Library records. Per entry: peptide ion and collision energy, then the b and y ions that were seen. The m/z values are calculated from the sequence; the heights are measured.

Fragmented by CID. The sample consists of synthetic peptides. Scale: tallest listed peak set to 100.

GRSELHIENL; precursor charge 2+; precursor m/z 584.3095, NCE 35
214.130 1 b(2)+
246.145 13 y(2)+
272.148 1 b(5)++
301.162 1 b(3)+
313.169 1 y(5)++
340.677 29 b(6)++
375.187 10 y(3)+
397.219 26 b(7)++
430.204 15 b(4)+
434.232 1 y(7)++
461.741 91 b(8)++
477.748 1 y(8)++
488.271 11 y(4)+
518.762 100 b(9)++
543.289 25 b(5)+
555.799 4 y(9)++
625.330 14 y(5)+
680.347 54 b(6)+
738.414 8 y(6)+
793.432 66 b(7)+
867.457 1 y(7)+
922.474 29 b(8)+
954.489 2 y(8)+
1036.517 1 b(9)+

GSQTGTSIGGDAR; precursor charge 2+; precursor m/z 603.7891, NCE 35
175.119 2 y(1)+
246.156 30 y(2)+
273.119 3 b(3)+
338.175 1 y(7)++
361.183 6 y(3)+
374.167 20 b(4)+
417.209 1 y(9)++
418.204 23 y(4)+
431.188 7 b(5)+
475.226 100 y(5)+
531.762 33 y(11)++
532.236 33 b(6)+
575.278 3 y(12)++
588.310 33 y(6)+
619.268 4 b(7)+
675.342 47 y(7)+
732.352 20 b(8)+
776.390 34 y(8)+
789.374 7 b(9)+
833.411 60 y(9)+
846.395 3 b(10)+
934.459 44 y(10)+
961.422 15 b(11)+
1032.459 3 b(12)+
1062.517 1 y(11)+

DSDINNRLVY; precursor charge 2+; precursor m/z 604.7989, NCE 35
182.081 9 y(1)+
203.066 1 b(2)+
281.150 8 y(2)+
318.093 4 b(3)+
394.234 1 y(3)+
408.186 1 b(7)++
431.177 4 b(4)+
446.256 1 y(7)++
464.728 17 b(8)++
503.769 2 y(8)++
514.262 100 b(9)++
545.220 1 b(5)+
547.285 1 y(9)++
550.335 2 y(4)+
659.263 1 b(6)+
664.378 3 y(5)+
778.421 11 y(6)+
815.364 6 b(7)+
891.505 1 y(7)+
928.448 24 b(8)+
1006.532 1 y(8)+
1027.517 46 b(9)+
1093.564 1 y(9)+

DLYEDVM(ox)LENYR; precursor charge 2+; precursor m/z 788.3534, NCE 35
229.118 2 b(2)+
338.182 25 y(2)+
392.182 11 b(3)+
421.197 1 y(6)++
452.225 62 y(3)+
521.224 11 b(4)+
528.245 1 y(8)++
581.268 60 y(4)+
592.766 2 y(9)++
636.251 14 b(5)+
674.298 100 y(10)++
694.352 50 y(5)+
730.840 3 y(11)++
735.320 38 b(6)+
841.387 77 y(6)+
882.355 29 b(7)+
940.456 26 y(7)+
995.439 38 b(8)+
1055.483 53 y(8)+
1124.482 44 b(9)+
1184.525 42 y(9)+
1238.525 18 b(10)+
1347.589 7 y(10)+
1401.588 10 b(11)+

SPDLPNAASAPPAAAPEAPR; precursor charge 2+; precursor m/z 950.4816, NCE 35
272.172 1 y(2)+
300.119 2 b(3)+
343.209 3 y(3)+
413.203 3 b(4)+
472.251 1 y(4)+
488.764 1 y(10)++
510.256 1 b(5)+
524.283 1 y(11)++
567.799 1 y(12)++
569.304 20 y(5)+
603.317 1 y(13)++
624.299 1 b(6)+
640.341 10 y(6)+
695.336 3 b(7)+
711.378 5 y(7)+
744.384 9 y(16)++
766.373 5 b(8)+
782.416 1 y(8)+
800.926 5 y(17)++
853.405 3 b(9)+
858.439 1 y(18)++
879.468 5 y(9)+
924.442 24 b(10)+
976.521 100 y(10)+
1021.495 1 b(11)+
1047.558 14 y(11)+
1118.548 2 b(12)+
1134.590 23 y(12)+
1189.585 2 b(13)+
1205.627 15 y(13)+
1260.622 4 b(14)+
1276.664 3 y(14)+
1331.659 9 b(15)+
1390.707 1 y(15)+
1428.712 1 b(16)+
1487.760 15 y(16)+
1557.754 1 b(17)+
1600.844 1 y(17)+
1628.792 1 b(18)+
1715.871 1 y(18)+
1725.844 1 b(19)+